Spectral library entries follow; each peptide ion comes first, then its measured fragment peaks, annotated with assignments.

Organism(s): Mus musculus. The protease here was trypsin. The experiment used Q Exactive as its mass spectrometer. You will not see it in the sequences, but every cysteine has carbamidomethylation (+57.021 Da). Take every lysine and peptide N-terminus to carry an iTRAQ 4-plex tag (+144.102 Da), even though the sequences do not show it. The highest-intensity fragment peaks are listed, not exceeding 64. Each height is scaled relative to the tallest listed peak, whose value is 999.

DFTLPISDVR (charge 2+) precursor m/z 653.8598
274.187|999 (y2)
686.383|508 (y6)
490.242|404 (b3-H2O)
260.136|289 (b1)
1162.610|238
175.119|231 (y1)
508.252|218 (b3)
1047.584|185 (y9)
621.337|136 (b4)
900.514|127 (y8)
799.467|119 (y7)
464.226|114
407.204|107 (b2)
188.150|103
603.326|102 (b4-H2O)
413.203|94 (PISD internal)
291.215|66
593.342|64 (a4)
183.149|64 (LP-CO internal)
257.161|63 (y2-NH3)
480.257|59 (a3)
669.357|54 (y6-NH3)
276.191|52
379.209|47 (a2)
577.311|45
211.144|42 (LP internal)
145.108|38 (whole tag)
158.092|36 (y1-NH3)
549.316|32
512.271|32 (PISDV internal)
459.220|31 (y4-NH3)
489.283|27
464.263|27
136.076|26
120.081|26 (imm(F))
110.071|26
668.373|25 (y6-H2O)
575.330|24
142.098|24
778.372|23
476.246|23 (y4)
589.330|22 (y5)
298.176|21 (PIS internal)
1144.598|20
395.192|18
484.276|18
1033.537|18 (b8)
389.214|17 (y3)
215.139|16 (TL internal)
201.123|16 (IS internal)
626.349|16
937.373|16
159.092|15
1161.658|15
882.504|15 (y8-H2O)
1029.575|15 (y9-H2O)
302.134|15 (SDV internal)
489.239|14
364.150|14
459.682|13
782.446|13 (y7-NH3)
936.369|13
239.150|13
436.231|12
Est. probability: 0.99

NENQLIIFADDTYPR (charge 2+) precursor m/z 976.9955
587.327|999
536.283|761 (y4)
630.296|654 (b4)
488.258|619
255.145|476 (y2-NH3)
559.331|389
651.309|319 (y5)
502.237|318 (b3)
259.152|308 (b1)
136.076|307 (imm(Y))
743.381|307 (b5)
755.418|259
272.172|216 (y2)
519.265|198
1097.526|195 (y9)
902.486|191
145.109|190 (whole tag)
175.119|172 (y1)
602.302|170 (a4)
388.194|169 (b2)
120.081|155 (imm(F))
984.444|150 (y8)
1210.608|135 (y10)
907.357|127
391.197|125
470.248|123
856.465|122 (b6)
238.119|120
445.216|117
316.165|111
291.215|109
613.268|104 (b4-NH3)
360.199|103 (a2)
559.254|96
435.235|94 (y3)
689.357|87
231.157|84 (a1)
256.129|82
402.246|81
431.238|78
199.108|78
492.257|78
585.322|77
1065.548|77
715.388|76 (a5)
1323.699|74 (y11)
698.362|74
181.097|73
169.097|72
158.092|71 (y1-NH3)
1166.594|71
330.189|70
569.318|68
171.113|66
726.356|65 (b5-NH3)
837.372|64 (y7)
474.240|62 (a3)
485.209|60 (b3-NH3)
304.129|59
444.233|54
418.208|54 (y3-NH3)
227.175|53 (LI internal)
211.009|53
193.097|52
Est. probability: 0.99

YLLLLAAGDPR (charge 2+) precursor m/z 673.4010
272.172|999 (y2)
534.341|272 (b3)
175.119|175 (y1)
421.257|145 (b2)
647.425|126 (b4)
145.108|96 (whole tag)
308.173|93 (b1)
255.145|74 (y2-NH3)
506.346|58 (a3)
120.081|47
760.509|44 (b5)
291.215|43
1088.545|41
136.076|37 (imm(Y))
1201.698|35
254.161|30 (y2-H2O)
280.177|27 (a1)
699.379|27 (y7)
812.463|26 (y8)
619.430|23 (a4)
925.549|22 (y9)
556.321|22
110.071|21
158.093|20 (y1-NH3)
607.303|19
586.294|17 (y6)
831.546|17 (b6)
1038.634|15 (y10)
227.175|14 (LL internal)
140.082|13
258.192|13
197.128|12
169.134|12
405.230|12
876.475|11
393.262|11 (a2)
212.139|11
112.087|10 (imm(R-NH3))
388.267|10
230.198|10
Est. probability: 0.99

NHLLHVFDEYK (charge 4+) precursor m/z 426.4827
288.203|999
291.215|820 (y1)
110.071|703 (imm(H))
136.076|680 (imm(Y))
120.081|560 (imm(F))
292.178|441
622.380|411 (b4)
589.294|400
366.225|394
446.252|359
175.119|355
509.295|346 (b3)
380.223|342 (b5²⁺)
454.278|275 (y2)
145.108|264 (whole tag)
396.211|232 (b2)
574.311|204
463.278|200
474.266|175
608.280|146
565.311|117 (y3-H2O)
457.252|111
403.229|106
570.336|100
527.331|97
271.176|96
259.152|86 (b1)
158.092|86
546.314|84
302.098|84
432.257|84
283.140|83
264.182|80
481.300|79 (a3)
223.155|79 (HL-CO internal)
102.055|77 (imm(E))
241.118|77
702.379|76
402.247|72
414.247|71
209.140|70 (HV-CO internal)
159.076|69
246.193|69
251.150|64 (HL internal)
197.129|62
572.266|60
119.049|55
201.123|55
181.122|55
101.071|53
187.072|53
237.135|52 (HV internal)
159.091|52
545.343|52
521.250|52
499.230|46 (HVFD internal)
583.322|44 (y3)
420.258|43
759.439|43 (b5)
364.234|42 (HLL internal)
594.382|42 (a4)
258.194|41
415.760|41
184.612|40
Est. probability: 0.99